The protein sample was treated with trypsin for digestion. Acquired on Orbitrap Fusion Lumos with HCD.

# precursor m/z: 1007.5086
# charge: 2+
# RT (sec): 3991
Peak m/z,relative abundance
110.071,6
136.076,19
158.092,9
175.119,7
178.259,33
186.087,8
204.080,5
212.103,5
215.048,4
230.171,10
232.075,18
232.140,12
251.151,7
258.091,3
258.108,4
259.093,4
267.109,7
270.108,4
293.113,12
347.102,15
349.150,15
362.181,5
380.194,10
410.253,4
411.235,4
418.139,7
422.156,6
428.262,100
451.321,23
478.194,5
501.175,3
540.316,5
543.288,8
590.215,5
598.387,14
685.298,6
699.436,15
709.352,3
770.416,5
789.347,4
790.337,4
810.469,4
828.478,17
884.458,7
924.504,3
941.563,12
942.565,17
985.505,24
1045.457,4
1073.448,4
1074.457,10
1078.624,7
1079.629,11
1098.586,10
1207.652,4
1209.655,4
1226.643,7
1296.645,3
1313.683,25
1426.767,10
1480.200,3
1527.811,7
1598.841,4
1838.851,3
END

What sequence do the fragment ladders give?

Given a precursor m/z of 1007.5086 and a charge of 2+, the neutral mass equals 2013.003 Da.

y ions: C-terminus first, starting mass water plus a proton (19.018):
y1 451.321: +432.303 = K(+304.21)
y2 598.387: +147.066 = F
y3 699.436: +101.049 = T
y4 828.478: +129.042 = E
y5 941.563: +113.085 = L/I
y6 1078.624: +137.061 = H
y7 1207.652: +129.028 = E
From the last y ion to the whole peptide (MH+): 806.36 = a stretch of undetermined residues

Here is the b series, read from the N-terminus and starting from a proton (1.007):
b2 186.087: +185.080 = a gap that fits A + N, or G + Q (order open)
b3 349.150: +163.063 = Y
b4 478.194: +129.044 = E
b ion 1073.448: +595.254 = a stretch of undetermined residues

Across the two ladders, b 478.194 to the complement of y 1207.652: 329.17 = a stretch of undetermined residues

So far the sequence reads [gap 185.080]YE[gap 329.17]EHLETFK(tmtpro), with masses in place of the unread parts. Each L may be isoleucine.

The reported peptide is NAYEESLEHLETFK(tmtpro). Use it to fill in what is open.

NA weighs 185.080, for the gap of 185.080.
ESL weighs 329.159, for the gap of 329.17.
Calculated mass 2013.002 Da; observed 2013.003 Da.

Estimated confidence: firm, 99%
Interpreted peaks:
mz,ion
110.07,imm. H
136.08,imm. Y
158.09,a2
186.09,b2
349.15,b3
362.18,internal LEH-H2O
380.19,internal LEH
422.16,internal YEE
451.32,y1
478.19,b4
590.22,b5-NH3
598.39,y2
699.44,y3
789.35,b7-H2O
810.47,y4-H2O
828.48,y4
941.56,y5
1045.46,a9
1073.45,b9
1078.62,y6
1207.65,y7